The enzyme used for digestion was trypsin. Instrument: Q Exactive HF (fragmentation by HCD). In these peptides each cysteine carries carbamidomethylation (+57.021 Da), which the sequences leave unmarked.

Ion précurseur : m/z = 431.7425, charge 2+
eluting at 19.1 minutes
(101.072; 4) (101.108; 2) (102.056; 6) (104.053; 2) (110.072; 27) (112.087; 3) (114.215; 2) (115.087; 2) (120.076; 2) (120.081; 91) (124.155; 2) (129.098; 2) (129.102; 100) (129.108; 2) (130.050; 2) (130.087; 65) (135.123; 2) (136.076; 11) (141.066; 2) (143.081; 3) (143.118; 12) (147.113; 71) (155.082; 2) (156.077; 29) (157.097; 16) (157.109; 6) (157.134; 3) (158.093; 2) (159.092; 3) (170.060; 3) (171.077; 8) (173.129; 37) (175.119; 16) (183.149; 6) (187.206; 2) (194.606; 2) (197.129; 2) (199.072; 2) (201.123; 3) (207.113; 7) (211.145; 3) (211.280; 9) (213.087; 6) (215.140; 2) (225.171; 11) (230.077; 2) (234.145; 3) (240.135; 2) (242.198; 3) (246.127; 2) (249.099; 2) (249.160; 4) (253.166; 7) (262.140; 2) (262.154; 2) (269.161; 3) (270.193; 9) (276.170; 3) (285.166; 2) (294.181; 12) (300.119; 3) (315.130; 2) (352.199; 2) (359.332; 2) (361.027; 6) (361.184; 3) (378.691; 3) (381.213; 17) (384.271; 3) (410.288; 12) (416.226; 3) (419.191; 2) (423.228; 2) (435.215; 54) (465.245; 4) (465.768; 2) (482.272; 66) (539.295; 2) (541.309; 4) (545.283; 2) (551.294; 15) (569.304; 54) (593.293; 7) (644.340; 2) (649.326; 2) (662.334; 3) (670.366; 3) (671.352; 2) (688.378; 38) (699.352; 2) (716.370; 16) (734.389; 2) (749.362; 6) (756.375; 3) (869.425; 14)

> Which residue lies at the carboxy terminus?
Residue: lysine (K).

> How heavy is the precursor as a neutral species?
The calculation (m/z − 1.00728) × 2 returns 861.470 Da.

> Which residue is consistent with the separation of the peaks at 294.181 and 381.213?
The match is serine (S): gap 87.032, residue mass 87.032.

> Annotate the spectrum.
mz,ion
147.113,y1
294.181,y2
381.213,y3
593.293,y5
270.193,b2
482.272,b4
569.304,b5
716.370,b6
129.102,y1-18
130.087,y1-17
276.170,y2-18
253.166,b2-17
465.245,b4-17
551.294,b5-18
699.352,b6-17
242.198,a2
541.309,a5
688.378,a6
423.228,p-17^2+
183.149,internal LP-28
211.145,internal LP
213.087,internal PD
300.119,internal PDS
101.108,imm(K)
112.087,imm(R-17)
120.081,imm(F)

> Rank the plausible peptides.
1. RLPDSFK	fairly high, 90%

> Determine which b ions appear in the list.
b2, b4, b5 and b6.

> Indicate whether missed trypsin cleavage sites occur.
Yes, 1: after R1.

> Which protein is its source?
Stomatin (STOM, P27105), residues 14 to 20.

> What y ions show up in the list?
y1, y2, y3 and y5.